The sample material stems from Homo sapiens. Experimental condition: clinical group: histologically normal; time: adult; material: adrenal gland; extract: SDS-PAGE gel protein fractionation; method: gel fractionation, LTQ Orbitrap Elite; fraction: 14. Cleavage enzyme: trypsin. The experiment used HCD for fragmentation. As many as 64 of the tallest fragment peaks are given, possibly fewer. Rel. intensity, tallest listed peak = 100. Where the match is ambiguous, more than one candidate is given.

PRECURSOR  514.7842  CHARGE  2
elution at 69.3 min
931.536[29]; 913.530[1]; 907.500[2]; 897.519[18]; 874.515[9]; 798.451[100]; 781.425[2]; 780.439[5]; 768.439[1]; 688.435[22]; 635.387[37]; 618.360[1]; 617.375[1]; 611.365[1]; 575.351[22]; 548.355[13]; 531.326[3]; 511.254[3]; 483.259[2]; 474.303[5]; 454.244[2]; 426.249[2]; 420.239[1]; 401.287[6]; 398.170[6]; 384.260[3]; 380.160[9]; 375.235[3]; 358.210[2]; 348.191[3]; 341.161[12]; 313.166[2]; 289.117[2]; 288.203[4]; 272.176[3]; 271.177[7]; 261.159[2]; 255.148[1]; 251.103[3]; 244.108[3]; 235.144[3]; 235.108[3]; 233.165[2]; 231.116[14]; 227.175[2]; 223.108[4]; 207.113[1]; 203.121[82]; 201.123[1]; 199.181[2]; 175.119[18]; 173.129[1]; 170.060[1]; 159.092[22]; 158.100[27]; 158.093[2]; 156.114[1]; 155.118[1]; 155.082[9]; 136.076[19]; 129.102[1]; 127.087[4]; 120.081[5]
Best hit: MVYSFILR (confidence 99%)
PTMs: none | Mass error: +1.3 ppm | Bonds covered: 7 of 7 | Stretches of unproven order: none
Peak labels:
120.081: imm. F
136.076: imm. Y
158.093: y1-NH3
175.119: y1
199.181: internal IL-CO
203.121: a2
207.113: internal SF-CO
223.108: internal YS-CO
227.175: internal IL
231.116: b2
233.165: internal FI-CO
235.108: internal SF
251.103: internal YS
261.159: internal FI
271.177: y2-NH3
288.203: y2
348.191: internal SFI
380.160: internal YSF-H2O
384.260: y3-NH3
398.170: internal YSF
401.287: y3
511.254: internal YSFI
531.326: y4-NH3
548.355: y4
617.375: y5-H2O
618.360: y5-NH3
635.387: y5
780.439: y6-H2O
781.425: y6-NH3
798.451: y6
897.519: y7
Probable second peptide in the scan: PGWLTVSLR [z=2] - b2 155.082, b3 341.161, y3 375.235, b4 454.244, y4 474.303, y5 575.351, y6 688.435, y7 874.515, y8 931.536